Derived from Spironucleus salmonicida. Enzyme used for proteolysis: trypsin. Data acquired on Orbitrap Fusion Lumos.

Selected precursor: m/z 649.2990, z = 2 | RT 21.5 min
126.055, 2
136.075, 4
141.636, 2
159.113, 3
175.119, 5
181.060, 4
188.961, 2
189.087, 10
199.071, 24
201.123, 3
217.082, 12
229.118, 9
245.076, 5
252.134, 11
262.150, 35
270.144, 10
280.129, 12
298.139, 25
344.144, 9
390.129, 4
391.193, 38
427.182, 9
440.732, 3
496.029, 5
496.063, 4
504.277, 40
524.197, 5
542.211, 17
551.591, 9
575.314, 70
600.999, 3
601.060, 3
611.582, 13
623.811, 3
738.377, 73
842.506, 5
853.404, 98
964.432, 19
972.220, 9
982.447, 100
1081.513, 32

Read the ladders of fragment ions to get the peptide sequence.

The precursor has m/z 649.2990 and charge 2+, which gives a neutral mass of 1296.583 Da.

Starting from water plus a proton (19.018), the y series reads from the C-terminus:
y1 175.119: +156.101 = R
y2 262.150: +87.031 = S
y3 391.193: +129.043 = E
y4 504.277: +113.084 = L/I
y5 575.314: +71.037 = A
y6 738.377: +163.063 = Y
y7 853.404: +115.027 = D
y8 982.447: +129.043 = E
y9 1081.513: +99.066 = V
From the last y ion up to MH+: 216.08 = possibly C + L/I, or D + T, or E + S (order not shown)

Sequence with mass gaps: <gap 216.08>VEDYALESR. Any L could be I.

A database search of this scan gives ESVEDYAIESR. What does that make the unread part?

216.08 = ES (calculated 216.075)
The whole peptide comes to 1296.583 Da, against 1296.583 measured.

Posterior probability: 0.99
Fragment assignments:
y8 982.447
y7 853.404
y6 738.377
y5 575.314
y4 504.277
y3 391.193
y2 262.150
y9 1081.513
b3-H2O 298.139
b2-H2O 199.071
y8-H2O 964.432
b5-H2O 542.211
b2 217.082
a2 189.087
VE internal 229.118
VED internal 344.144
b4-H2O 427.182
y1 175.119
ED internal 245.076
imm(Y) 136.075
VE-CO internal 201.123